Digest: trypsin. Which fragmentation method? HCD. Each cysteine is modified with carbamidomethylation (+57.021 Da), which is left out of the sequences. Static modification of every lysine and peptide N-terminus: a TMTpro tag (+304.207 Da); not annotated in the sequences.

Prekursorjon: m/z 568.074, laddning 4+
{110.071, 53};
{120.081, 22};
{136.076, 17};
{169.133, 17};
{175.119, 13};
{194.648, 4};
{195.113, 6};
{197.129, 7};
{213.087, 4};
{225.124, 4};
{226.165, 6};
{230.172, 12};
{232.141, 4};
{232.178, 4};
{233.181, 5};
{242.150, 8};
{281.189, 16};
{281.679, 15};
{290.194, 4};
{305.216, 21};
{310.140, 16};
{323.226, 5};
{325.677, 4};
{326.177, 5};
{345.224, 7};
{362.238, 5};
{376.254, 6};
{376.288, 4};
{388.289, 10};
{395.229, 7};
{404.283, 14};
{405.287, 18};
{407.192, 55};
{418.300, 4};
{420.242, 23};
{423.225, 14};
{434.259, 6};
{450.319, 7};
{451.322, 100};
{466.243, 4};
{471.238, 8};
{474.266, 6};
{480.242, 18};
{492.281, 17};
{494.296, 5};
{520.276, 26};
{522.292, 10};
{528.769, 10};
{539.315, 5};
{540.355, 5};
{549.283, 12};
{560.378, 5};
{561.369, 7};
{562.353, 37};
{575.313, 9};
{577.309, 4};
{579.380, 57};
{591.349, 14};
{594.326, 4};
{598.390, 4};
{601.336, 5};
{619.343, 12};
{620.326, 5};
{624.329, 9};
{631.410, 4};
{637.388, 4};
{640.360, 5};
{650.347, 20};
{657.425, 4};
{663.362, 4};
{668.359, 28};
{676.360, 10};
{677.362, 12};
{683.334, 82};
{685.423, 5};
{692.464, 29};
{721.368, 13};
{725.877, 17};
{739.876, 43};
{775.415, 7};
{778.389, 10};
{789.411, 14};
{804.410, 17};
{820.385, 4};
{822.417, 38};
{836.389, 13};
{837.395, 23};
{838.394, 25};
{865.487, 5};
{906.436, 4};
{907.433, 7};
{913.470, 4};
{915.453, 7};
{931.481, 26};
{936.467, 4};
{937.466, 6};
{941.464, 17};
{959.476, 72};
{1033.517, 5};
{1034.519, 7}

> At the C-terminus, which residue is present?
Lysine [K].

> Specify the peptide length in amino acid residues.
15 residues.

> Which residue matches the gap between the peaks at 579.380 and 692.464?
With a residue mass of 113.084, leucine or isoleucine (L/I) matches the gap of 113.084.

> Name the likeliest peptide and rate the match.
EDATTHPPPDLVLQK
Match confidence: near certain, 99%
Next best: n/a

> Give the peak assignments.
  451.322 y1
  226.165 y1^2+
  579.380 y2
  290.194 y2^2+
  692.464 y3
  434.259 b1
  549.283 b2
  620.326 b3
  721.368 b4
  822.417 b5
  959.476 b6
  480.242 b6^2+
  528.769 b7^2+
  683.334 b10^2+
  739.876 b11^2+
  789.411 b12^2+
  561.369 y2-H2O
  562.353 y2-NH3
  281.679 y2-NH3^2+
  804.410 b5-H2O
  941.464 b6-H2O
  471.238 b6-H2O^2+
  931.481 a6
  195.113 int. PP
  213.087 int. PD
  242.150 int. LQ
  310.140 int. PPD
  407.192 int. PPPD
  423.225 int. PPDL
  520.276 int. PPPDL
  522.292 int. PPDLV
  619.343 int. PPPDLV
  110.071 immonium H
  305.216 tag ion

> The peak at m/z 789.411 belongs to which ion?
At m/z 789.411 the ion is b12^2+, which denotes the first 12 residues (EDATTHPPPDLV), charge 2+.

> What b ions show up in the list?
b1, b2, b3, b4, b5, b6, b7, b10, b11 and b12.

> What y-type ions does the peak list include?
y1, y2 and y3.